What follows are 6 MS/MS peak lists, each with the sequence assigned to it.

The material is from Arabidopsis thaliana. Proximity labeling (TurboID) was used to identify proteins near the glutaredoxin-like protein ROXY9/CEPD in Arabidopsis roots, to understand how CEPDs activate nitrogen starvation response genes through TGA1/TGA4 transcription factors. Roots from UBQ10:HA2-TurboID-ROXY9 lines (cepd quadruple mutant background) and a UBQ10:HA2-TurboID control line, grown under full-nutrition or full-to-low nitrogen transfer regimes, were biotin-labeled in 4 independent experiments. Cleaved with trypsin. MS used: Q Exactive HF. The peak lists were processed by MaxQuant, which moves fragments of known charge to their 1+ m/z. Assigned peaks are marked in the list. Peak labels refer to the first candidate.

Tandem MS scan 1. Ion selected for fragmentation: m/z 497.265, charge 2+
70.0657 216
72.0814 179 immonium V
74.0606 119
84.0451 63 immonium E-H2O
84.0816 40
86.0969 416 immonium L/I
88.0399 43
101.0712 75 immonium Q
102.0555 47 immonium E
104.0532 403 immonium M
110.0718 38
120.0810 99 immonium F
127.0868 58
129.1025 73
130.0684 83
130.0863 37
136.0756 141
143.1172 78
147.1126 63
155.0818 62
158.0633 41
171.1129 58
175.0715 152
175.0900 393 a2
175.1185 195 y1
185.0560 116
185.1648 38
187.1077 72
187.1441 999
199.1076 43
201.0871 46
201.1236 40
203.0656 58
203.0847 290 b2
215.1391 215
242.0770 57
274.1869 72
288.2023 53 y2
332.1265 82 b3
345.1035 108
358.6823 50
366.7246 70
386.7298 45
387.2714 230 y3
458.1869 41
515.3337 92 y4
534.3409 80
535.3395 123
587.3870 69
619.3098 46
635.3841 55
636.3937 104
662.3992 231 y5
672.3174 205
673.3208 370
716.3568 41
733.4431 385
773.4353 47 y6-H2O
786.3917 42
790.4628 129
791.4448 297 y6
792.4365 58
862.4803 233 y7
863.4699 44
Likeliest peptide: MAEFQVLR (prob. 0.99)

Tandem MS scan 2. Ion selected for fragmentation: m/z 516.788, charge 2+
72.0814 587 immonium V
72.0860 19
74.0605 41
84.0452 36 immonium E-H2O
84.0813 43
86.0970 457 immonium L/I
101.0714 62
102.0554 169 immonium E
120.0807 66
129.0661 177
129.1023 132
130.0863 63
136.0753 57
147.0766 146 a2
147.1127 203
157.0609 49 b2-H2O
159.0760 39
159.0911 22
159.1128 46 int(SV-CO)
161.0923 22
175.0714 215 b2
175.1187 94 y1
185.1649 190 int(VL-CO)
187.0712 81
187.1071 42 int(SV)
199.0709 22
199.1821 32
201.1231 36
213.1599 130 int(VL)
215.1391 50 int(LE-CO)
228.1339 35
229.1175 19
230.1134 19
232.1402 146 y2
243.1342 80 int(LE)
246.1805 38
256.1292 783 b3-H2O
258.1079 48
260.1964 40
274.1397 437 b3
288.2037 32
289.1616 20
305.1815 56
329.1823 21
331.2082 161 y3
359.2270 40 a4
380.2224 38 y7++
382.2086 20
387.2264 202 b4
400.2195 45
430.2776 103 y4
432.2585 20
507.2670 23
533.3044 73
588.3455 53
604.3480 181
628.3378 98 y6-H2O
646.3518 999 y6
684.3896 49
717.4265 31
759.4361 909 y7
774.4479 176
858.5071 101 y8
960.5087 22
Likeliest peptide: SSVLESVVGR (prob. 0.99)

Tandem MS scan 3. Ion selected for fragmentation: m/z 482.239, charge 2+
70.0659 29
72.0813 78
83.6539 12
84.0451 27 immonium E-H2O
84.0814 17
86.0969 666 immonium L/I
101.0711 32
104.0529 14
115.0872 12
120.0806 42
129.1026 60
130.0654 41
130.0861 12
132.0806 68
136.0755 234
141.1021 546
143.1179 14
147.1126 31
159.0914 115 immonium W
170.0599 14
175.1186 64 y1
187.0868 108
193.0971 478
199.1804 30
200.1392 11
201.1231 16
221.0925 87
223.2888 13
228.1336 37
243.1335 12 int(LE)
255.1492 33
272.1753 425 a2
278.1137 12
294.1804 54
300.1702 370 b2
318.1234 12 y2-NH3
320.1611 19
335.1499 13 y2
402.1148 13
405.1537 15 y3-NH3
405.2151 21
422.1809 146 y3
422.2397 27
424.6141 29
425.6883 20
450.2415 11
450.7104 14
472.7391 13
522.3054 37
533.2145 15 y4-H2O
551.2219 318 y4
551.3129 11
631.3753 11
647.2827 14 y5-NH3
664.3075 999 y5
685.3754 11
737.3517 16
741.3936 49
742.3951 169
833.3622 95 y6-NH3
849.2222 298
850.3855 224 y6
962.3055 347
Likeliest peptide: IWLESC(cam)R (prob. 0.99)

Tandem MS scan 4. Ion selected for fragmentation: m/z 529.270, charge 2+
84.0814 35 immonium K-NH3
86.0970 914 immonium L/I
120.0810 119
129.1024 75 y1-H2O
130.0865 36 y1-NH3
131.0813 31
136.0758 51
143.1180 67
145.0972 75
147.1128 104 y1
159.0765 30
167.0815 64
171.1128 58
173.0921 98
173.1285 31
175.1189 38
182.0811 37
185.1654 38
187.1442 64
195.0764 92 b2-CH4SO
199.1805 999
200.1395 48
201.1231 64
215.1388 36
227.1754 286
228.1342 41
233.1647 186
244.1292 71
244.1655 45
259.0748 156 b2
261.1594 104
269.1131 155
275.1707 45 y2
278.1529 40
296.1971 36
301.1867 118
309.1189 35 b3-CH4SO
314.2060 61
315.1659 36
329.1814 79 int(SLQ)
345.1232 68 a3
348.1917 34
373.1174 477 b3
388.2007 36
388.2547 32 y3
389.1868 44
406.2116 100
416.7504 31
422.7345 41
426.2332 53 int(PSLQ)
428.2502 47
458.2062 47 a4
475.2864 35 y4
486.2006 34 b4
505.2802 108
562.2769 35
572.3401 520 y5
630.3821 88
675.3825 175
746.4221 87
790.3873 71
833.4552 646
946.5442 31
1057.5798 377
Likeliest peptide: (pyro)-QM(ox)NLPSLQK (prob. 0.99)

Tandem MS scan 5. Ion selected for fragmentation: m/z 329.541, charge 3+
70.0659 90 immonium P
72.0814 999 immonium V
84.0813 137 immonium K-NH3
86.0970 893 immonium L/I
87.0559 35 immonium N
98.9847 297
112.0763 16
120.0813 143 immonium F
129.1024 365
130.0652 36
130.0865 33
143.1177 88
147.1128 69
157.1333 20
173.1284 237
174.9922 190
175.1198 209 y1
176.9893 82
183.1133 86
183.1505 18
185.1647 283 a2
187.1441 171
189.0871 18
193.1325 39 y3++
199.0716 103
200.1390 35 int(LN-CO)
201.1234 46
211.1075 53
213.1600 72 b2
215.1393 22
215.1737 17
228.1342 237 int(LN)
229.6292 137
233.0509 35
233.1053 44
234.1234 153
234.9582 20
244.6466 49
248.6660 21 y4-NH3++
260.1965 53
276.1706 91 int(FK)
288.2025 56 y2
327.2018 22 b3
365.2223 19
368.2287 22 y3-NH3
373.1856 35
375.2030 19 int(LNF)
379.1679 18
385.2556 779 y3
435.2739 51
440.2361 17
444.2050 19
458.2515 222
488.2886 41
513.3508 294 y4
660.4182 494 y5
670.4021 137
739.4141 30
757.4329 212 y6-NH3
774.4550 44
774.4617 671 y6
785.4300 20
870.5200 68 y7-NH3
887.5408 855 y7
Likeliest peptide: VLNFKPLR (prob. 0.90)

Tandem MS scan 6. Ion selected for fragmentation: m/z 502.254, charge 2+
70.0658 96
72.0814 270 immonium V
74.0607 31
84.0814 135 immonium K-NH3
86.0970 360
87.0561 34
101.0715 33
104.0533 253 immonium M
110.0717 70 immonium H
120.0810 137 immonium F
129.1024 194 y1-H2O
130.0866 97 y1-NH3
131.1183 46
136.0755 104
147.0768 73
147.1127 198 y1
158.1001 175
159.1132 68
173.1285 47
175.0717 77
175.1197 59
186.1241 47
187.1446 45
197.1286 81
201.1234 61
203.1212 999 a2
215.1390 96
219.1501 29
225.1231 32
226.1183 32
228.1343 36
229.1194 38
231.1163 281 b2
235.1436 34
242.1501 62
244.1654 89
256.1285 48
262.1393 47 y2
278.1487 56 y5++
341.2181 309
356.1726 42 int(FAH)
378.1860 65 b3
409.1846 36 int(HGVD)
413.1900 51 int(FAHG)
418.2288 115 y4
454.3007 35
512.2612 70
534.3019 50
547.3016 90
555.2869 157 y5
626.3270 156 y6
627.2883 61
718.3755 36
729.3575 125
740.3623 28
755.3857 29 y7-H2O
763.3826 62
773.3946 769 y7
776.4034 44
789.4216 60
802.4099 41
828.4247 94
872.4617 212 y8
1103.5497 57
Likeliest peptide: MVFAHGVDK (prob. 0.99)